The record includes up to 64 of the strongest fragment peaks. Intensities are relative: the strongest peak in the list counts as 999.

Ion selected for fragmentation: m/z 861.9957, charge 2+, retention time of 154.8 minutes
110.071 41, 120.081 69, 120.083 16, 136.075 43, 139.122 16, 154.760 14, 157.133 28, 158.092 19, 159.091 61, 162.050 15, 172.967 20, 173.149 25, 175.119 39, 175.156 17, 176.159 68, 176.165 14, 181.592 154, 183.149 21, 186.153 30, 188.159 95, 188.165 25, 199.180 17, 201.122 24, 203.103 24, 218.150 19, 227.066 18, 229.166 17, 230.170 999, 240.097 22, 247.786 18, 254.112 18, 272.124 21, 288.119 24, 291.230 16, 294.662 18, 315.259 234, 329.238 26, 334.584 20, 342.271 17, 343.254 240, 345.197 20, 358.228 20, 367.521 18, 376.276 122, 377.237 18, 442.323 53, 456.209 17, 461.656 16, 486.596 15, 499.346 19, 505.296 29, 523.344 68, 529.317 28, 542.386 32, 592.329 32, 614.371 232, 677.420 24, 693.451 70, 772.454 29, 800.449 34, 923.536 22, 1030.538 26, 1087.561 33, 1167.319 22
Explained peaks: y1 +K[TMT6plex] at 376.276, y2 +F at 523.344, y4 +GL at 693.451, y6 +TE at 923.536, b1 +[TMT6plex]-I at 343.254, b2 +V at 442.323, b3 +G at 499.346, b4 +D at 614.371, b5 +W at 800.449, b7 +TE at 1030.538, b8 +G at 1087.561, a1 at 315.259, a5 at 772.454, internal-VGD at 272.124, internal-TEG at 288.119, Imm-F at 120.081, Imm-W at 159.091, whole tag at 230.170
Candidate: [TMT6plex]-IVGDWTEGLFK[TMT6plex] - confident
Modifications: a TMT 6/10/11-plex tag on the N-terminus and a TMT 6/10/11-plex tag on K11
Elemental formula: C76[13C]8H129N15[15N]2O21

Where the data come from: Sample from Sus scrofa domesticus. Sample conditions: material: lung tissue; tmt mix: control and hydrogen sulfide inhalation lung samples; fraction: fraction 4. Proteins were digested with trypsin. Fragmentation was carried out by HCD, with Orbitrap Fusion Lumos as the instrument.